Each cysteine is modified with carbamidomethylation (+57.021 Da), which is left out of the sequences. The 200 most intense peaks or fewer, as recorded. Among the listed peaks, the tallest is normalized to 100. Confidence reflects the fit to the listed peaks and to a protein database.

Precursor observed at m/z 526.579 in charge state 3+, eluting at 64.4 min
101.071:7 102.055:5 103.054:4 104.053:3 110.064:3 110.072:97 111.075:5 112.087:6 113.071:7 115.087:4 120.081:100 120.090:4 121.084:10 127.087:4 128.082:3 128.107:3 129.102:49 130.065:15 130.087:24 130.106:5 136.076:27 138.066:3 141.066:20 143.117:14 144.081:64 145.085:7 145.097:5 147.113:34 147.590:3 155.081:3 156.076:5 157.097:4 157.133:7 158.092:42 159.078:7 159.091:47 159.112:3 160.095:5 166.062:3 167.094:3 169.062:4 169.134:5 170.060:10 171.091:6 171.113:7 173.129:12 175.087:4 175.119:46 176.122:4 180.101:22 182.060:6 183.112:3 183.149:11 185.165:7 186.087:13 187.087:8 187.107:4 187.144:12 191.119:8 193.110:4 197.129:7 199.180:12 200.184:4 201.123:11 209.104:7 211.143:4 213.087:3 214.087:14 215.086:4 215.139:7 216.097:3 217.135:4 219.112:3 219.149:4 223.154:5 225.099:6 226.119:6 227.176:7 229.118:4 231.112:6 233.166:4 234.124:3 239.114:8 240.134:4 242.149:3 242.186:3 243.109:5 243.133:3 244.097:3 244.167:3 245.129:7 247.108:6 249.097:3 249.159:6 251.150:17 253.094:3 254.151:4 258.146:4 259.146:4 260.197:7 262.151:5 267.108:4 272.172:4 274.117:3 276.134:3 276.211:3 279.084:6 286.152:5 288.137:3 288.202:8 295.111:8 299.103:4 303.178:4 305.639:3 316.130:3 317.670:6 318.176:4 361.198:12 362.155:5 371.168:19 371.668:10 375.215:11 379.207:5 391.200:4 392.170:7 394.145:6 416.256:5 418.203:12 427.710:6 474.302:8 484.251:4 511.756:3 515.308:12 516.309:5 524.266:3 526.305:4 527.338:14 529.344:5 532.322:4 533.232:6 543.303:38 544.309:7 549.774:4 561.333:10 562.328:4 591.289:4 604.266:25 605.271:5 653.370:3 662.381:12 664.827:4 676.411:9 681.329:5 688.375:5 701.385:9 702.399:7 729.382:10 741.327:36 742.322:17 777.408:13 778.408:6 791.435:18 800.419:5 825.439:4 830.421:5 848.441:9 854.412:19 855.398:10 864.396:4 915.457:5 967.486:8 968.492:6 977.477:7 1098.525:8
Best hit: NAFM(+15.99)MLIHADQDR
Est. probability: 0.70
Runners-up: NAFMM(+15.99)LIHADQDR 0.25
Source protein: Coatomer subunit beta (COPB1, P53618) | Position in protein: 192-204 | Organism: Homo sapiens | Observed mass: 1576.715 Da
Assigned peaks (top candidate): 101.071 Q immonium, 104.053 M immonium, 110.072 H immonium, 111.075 H immonium isotope, 112.087 R-NH3 immonium, 120.081 F immonium, 121.084 F immonium isotope, 158.092 a2, 169.062 b2-NH3, 175.119 y1, 176.122 y1 isotope, 186.087 b2, 316.130 b3-NH3, 371.168 y6^2+, 371.668 y6^2+ isotope, 392.170 int M(+15.99)ML, 418.203 y3, 427.710 y7^2+, 484.251 y8^2+, 533.232 y4, 549.774 y9^2+, 604.266 y5, 605.271 y5 isotope, 741.327 y6, 854.412 y7, 967.486 y8, 968.492 y8 isotope, 1098.525 y9

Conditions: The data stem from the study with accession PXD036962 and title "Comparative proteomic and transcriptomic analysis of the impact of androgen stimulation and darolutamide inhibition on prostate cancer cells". organism=Homo sapiens. Sample conditions: strain: VCaP; material: prostate cancer cell line. Enzymatic digestion was performed using trypsin. The fragmentation method was HCD, and the measurements were made on Q Exactive Plus.